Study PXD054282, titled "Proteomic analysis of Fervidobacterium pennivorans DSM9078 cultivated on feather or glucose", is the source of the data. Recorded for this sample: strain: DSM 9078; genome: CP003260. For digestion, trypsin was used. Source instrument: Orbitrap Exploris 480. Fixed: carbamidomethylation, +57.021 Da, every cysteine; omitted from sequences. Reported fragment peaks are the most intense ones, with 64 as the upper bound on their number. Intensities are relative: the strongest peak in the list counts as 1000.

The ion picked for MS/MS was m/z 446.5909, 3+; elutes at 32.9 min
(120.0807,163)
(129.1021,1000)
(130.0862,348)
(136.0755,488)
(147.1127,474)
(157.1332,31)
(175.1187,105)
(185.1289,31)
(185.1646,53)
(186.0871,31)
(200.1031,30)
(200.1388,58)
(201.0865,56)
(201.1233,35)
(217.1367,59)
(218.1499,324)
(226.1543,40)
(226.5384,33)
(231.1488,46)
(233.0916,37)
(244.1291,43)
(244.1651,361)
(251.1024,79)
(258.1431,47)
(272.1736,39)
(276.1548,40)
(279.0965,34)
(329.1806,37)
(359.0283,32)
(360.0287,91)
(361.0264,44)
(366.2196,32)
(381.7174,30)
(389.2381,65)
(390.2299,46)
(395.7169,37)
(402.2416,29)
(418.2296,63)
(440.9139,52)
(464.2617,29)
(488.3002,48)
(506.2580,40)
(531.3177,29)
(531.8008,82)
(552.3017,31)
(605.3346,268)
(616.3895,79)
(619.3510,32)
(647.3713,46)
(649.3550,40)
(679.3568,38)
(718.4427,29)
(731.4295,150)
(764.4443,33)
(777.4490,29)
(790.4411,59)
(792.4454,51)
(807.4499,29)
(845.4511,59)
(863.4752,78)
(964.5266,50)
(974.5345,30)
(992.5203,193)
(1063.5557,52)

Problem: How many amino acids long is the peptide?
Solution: Residue count: 11.

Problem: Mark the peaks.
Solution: 120.0807 imm F; 129.1021 y1-H2O; 130.0862 y1-NH3; 147.1127 y1; 200.1388 y2-H2O; 201.1233 y2-NH3; 218.1499 y2; 329.1806 y3-H2O; 395.7169 b6-NH3 2+; 418.2296 y4; 440.9139 precursor-NH3 3+; 531.3177 y5; 531.8008 y9 2+; 552.3017 b9-NH3 2+; 605.3346 y10 2+; 807.4499 b6

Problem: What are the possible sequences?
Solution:
* KFFREVIAEAK	0.99

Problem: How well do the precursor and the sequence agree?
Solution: The calculated m/z equals 446.5907; accordingly, the error equals +0.4 ppm.

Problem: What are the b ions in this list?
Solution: b6.

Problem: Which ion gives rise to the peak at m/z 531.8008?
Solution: m/z 531.8008 is y9 2+: the last 9 residues (FREVIAEAK), charge 2+.

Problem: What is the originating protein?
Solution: Protein translocase subunit SecE (secE, H9UCM9), residues 6 to 16.